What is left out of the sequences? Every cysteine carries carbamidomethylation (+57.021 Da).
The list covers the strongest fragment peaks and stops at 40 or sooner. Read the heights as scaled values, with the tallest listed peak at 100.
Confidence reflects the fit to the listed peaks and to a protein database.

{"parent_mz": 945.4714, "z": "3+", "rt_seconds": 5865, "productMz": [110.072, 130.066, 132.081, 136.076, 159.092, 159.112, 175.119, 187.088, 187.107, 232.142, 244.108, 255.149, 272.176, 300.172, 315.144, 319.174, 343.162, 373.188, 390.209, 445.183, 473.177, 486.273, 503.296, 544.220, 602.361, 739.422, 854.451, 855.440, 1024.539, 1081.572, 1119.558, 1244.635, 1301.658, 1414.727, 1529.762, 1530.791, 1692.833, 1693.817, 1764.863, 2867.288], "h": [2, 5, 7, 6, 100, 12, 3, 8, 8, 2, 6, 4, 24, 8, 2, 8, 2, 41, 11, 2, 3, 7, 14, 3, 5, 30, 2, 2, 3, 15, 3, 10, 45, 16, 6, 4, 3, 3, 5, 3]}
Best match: SVWILGGDGWAYDIGYGGLDHVLASGR
Posterior probability: 99%
Mods: none
Elemental formula: C130H188N34O38
Calculated mass: 2833.3824 Da
Precursor mass error: +3.5 ppm
Share of listed intensity explained: 88%
From protein: Pyruvate:ferredoxin (Flavodoxin) oxidoreductase (HMPREF9195_00206, A0AA87NRN2)
Precursor neutral mass: 2833.392 Da
Order not shown by the fragments: S1-V2, L5-A11, G18-L19
Labelled peaks: 110.072 [imm H], 136.076 [imm Y], 159.092 [imm W], 159.112 [a2], 175.119 [y1], 187.107 [b2], 232.142 [y2], 244.108 [internal GW], 272.176 [internal WI-CO], 300.172 [internal WI], 315.144 [internal GWA], 319.174 [y3], 343.162 [internal LGGD], 373.188 [b3], 390.209 [y4], 486.273 [b4], 503.296 [y5], 602.361 [y6], 739.422 [y7], 854.451 [y8], 1024.539 [y10], 1081.572 [y11], 1244.635 [y12], 1301.658 [y13], 1414.727 [y14], 1529.762 [y15], 1692.833 [y16]

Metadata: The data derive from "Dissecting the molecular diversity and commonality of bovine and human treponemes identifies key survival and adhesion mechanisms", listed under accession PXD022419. The proteins had been digested by trypsin. Spectra were acquired on Q Exactive.